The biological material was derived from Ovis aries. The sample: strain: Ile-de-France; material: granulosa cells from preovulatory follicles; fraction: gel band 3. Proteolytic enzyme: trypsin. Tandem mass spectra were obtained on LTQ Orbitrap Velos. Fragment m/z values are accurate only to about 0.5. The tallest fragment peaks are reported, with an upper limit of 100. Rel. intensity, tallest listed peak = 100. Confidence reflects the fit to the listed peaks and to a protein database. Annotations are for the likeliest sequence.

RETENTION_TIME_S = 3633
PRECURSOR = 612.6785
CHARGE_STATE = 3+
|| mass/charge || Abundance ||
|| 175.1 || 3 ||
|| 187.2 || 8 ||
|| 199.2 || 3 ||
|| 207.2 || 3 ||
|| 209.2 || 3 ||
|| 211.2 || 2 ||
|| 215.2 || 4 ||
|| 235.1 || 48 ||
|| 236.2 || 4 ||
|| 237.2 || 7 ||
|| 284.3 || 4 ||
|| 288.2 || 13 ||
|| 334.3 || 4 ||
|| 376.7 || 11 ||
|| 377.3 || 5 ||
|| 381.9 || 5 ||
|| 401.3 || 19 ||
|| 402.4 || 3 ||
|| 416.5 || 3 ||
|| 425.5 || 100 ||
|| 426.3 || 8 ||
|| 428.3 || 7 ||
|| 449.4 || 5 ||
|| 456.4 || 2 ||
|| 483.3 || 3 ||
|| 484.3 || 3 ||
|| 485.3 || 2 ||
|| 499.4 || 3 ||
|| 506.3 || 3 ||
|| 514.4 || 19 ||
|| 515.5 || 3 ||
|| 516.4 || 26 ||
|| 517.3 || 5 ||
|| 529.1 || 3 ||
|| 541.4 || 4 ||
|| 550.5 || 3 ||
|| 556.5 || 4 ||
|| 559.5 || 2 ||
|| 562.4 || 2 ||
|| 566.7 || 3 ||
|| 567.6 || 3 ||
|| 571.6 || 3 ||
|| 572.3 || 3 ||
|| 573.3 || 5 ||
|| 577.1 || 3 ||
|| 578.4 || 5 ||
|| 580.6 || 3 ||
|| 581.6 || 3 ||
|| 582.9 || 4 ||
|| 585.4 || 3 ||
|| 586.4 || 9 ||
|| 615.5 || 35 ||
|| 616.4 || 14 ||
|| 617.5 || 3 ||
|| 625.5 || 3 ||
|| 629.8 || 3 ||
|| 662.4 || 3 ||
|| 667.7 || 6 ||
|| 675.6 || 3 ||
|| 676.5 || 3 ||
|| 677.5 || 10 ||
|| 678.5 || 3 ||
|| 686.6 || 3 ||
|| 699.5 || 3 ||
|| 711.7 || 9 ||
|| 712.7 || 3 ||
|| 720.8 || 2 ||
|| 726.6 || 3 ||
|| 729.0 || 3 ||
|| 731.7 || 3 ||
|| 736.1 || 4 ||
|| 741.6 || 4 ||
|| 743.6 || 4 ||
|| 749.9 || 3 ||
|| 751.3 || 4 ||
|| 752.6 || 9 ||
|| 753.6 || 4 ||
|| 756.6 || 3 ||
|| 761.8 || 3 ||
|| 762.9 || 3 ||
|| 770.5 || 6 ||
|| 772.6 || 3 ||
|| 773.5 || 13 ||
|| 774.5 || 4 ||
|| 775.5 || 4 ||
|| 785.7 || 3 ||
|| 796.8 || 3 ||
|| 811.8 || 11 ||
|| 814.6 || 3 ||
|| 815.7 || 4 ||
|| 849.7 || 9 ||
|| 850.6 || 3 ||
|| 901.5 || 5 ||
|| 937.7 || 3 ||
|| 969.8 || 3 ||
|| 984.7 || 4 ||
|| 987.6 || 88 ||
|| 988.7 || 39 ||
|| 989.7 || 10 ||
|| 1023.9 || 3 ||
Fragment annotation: y1 = 175.1; y2 = 288.2; y3 = 401.3; y4 = 516.4; y5 = 615.5; y6 = 752.6; y6^2+ = 376.7; y7 = 849.7; y7^2+ = 425.5; y12^2+ = 711.7; y14^2+ = 811.8; b2 = 215.2; b7 = 743.6; b9 = 987.6; b3-18 = 284.3; a2 = 187.2; y3 iso1 = 402.4; y4 iso1 = 517.3; y5 iso1 = 616.4; y6 iso1 = 753.6; y7 iso1 = 850.6; b9 iso1 = 988.7
Best match: TLSLSKLEDPHVDIIR
Reliability: 99%
Calculated monoisotopic mass: 1835.0153 Da
Mass error: -0.9 ppm
Cleavages seen: 10 of 15
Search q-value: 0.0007
Observed mass: 1835.014 Da
Order not shown by the fragments: T1-L2, S3-L4, S5-L7, E8-D9